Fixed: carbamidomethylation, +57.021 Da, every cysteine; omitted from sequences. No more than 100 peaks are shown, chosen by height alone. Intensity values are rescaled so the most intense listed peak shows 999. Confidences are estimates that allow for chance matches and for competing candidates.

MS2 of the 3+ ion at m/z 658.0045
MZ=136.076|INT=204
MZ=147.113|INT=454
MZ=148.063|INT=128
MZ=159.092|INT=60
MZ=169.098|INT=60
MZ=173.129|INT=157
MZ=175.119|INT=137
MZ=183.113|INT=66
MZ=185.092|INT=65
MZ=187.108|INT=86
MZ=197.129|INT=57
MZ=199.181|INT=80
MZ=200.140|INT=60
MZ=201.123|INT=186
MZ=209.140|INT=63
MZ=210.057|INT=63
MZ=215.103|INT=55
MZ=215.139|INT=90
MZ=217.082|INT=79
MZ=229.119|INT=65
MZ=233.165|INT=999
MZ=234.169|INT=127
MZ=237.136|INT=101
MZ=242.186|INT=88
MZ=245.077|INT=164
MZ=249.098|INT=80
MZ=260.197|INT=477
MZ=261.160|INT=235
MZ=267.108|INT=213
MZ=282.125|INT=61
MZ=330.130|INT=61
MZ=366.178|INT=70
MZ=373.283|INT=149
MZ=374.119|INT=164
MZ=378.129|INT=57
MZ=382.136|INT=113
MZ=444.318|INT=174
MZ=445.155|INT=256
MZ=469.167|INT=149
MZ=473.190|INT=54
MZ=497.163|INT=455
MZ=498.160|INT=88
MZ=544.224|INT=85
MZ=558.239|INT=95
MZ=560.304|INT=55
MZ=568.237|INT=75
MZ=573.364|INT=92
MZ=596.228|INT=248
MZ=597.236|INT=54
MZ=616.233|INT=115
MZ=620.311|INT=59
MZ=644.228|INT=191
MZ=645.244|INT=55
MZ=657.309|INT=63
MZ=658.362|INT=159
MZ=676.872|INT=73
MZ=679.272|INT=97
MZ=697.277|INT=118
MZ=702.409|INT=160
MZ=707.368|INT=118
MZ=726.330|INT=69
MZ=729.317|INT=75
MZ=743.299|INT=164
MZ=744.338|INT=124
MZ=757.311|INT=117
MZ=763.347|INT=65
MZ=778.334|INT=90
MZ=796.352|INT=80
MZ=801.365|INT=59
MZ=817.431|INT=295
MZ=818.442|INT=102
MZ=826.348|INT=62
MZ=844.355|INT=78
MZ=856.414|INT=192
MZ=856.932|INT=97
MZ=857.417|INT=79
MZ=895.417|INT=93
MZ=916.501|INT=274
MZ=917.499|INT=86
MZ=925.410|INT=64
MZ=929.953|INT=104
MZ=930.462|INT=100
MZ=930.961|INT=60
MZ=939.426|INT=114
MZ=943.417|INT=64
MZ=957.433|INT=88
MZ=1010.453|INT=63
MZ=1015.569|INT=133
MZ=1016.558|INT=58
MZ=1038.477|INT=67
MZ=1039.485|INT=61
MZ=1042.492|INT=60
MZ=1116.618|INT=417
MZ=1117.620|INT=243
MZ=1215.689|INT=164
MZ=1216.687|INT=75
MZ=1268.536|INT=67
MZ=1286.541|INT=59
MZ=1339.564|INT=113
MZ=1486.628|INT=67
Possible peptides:
- LFDDEHVTVVDEEAILK	almost certain, 99%
Modified residues: none | Chemical formula: C88H138N20O31 | Error: +4.0 ppm | Matched intensity: 52% | Backbone bonds with an ion: 14 of 16 | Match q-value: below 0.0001 | Protein match: Ubiquitin carboxyl-terminal hydrolase 14 (usp-14, Q17361) | Residues: 424-440 | Organism: Caenorhabditis elegans | Precursor neutral mass: 1970.992 Da
Fragment annotation:
147.113 y1+
260.197 y2+
373.283 y3+
444.318 y4+
573.364 y5+
702.409 y6+
817.431 y7+
916.501 y8+
1015.569 y9+
1116.618 y10+
1215.689 y11+
676.872 y12++
929.953 y16++
620.311 y16+++
261.160 b2+
757.311 b6+
957.433 b8+
242.186 y2-H2O+
939.426 b8-H2O+
233.165 a2+
729.317 a6+
330.130 int(EEA)
366.178 int(EHV)
374.119 int(DEE)
378.129 int(FDD)
382.136 int(DEH)
445.155 int(DEEA)
473.190 int(VDEE)
497.163 int(DDEH)
234.169 a2+ 13C
818.442 y7+ 13C
917.499 y8+ 13C
930.462 y16++ 13C
930.961 y16++ 13C2
1117.620 y10+ 13C
1216.687 y11+ 13C

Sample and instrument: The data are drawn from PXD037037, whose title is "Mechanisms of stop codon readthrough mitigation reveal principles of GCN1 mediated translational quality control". The study covers Caenorhabditis elegans and Homo sapiens. Proteolysis: trypsin. Measured on Q Exactive HF (HCD).